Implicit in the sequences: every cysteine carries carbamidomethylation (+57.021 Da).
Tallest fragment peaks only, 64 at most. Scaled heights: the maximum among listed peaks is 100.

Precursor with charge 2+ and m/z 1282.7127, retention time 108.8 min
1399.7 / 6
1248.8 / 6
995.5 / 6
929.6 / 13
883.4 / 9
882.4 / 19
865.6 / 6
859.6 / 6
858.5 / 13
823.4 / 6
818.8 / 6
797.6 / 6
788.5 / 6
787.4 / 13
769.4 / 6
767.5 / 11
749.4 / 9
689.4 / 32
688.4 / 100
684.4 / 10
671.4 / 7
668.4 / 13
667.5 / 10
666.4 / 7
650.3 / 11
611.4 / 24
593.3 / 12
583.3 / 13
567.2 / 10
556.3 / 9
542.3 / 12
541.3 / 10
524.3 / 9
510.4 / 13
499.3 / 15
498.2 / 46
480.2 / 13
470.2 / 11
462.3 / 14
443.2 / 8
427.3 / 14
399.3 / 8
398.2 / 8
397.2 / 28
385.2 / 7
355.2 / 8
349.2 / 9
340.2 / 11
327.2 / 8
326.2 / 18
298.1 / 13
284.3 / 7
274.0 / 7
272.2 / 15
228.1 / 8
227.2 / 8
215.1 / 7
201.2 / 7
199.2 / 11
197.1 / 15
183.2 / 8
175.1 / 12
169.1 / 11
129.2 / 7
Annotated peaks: y3 349.2 | y4 462.3 | y6 688.4 | y7 787.4 | y8 858.5 | y9 929.6 | y15 1399.7 | b2 199.2 | b3 298.1 | b4 427.3 | b5 498.2 | b6 611.4 | b7 668.4 | b8 767.5 | b9 882.4 | b10 995.5 | y1-H2O 129.2 | y6-NH3 671.4 | y7-H2O 769.4 | b5-H2O 480.2 | b6-H2O 593.3 | b7-H2O 650.3 | b8-H2O 749.4 | a4 399.3 | a5 470.2 | a6 583.3 | b5 iso1 499.3 | y6 iso1 689.4 | y7 iso1 788.5 | y8 iso1 859.6 | b9 iso1 883.4
Peptide call: TPVEAIGVDLVAGTAAAVAAVPELTTK
Confidence in the match: 99%
Monoisotopic mass: 2563.4109 Da
Explained intensity: 61%
Bond coverage: 16 of 26
Protein's organism: Mycolicibacterium smegmatis
Neutral mass: 2563.411 Da
Order taken from the database: T1-P2, V11-A12, G13-V18, P22-E23, T25-K27

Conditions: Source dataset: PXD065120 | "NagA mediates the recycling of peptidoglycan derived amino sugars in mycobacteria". The analysed material came from Mycolicibacterium smegmatis. The sample: material: whole cells; medium: Middlebrook 7H9; time: mid-exponential phase (OD600 0.8); genotype: wild type. Digestion enzyme: trypsin. Instrument = Orbitrap Fusion. The fragment scans are low resolution (about ±0.5 m/z).